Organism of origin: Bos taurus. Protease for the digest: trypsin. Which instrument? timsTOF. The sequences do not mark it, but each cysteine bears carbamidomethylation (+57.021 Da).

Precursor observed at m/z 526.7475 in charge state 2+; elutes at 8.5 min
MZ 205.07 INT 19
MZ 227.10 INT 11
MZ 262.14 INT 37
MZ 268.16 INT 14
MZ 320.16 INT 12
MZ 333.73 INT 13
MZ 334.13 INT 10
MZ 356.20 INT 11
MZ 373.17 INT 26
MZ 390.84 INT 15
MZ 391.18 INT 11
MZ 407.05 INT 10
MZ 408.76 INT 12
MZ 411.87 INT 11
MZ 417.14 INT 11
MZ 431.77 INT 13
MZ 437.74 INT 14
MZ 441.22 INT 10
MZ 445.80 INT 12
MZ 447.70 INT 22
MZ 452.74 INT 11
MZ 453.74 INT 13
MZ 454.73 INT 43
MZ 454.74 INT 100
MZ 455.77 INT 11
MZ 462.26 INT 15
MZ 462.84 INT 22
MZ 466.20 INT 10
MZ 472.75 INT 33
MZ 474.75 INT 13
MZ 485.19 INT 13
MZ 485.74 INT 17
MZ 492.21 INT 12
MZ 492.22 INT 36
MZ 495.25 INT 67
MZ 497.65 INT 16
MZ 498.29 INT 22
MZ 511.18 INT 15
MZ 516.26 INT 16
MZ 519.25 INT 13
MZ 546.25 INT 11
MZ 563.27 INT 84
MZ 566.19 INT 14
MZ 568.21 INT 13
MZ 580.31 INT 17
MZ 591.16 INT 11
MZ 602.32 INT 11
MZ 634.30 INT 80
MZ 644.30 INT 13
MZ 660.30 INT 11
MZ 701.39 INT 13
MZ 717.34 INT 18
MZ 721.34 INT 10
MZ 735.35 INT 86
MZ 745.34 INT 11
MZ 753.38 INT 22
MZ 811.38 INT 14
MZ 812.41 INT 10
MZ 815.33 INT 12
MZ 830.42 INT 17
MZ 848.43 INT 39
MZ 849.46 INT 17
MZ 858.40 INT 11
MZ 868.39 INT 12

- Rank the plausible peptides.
  GM[+15.9949]LTAATEDK
Certainty: 0.99

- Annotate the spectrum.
  262.14: y2
391.18: y3
492.22: y4
563.27: y5
634.30: y6
735.35: y7
848.43: y8
205.07: b2
373.17: y3-H2O
717.34: y7-H2O
830.42: y8-H2O
644.30: b7-H2O

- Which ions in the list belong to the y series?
  y2, y3, y4, y5, y6, y7 and y8.

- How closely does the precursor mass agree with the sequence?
  theoretical_mz=526.7501; error=-4.9 ppm.

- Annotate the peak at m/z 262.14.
  The ion at m/z 262.14 is y2, corresponding to the last 2 residues (DK), charge 1+.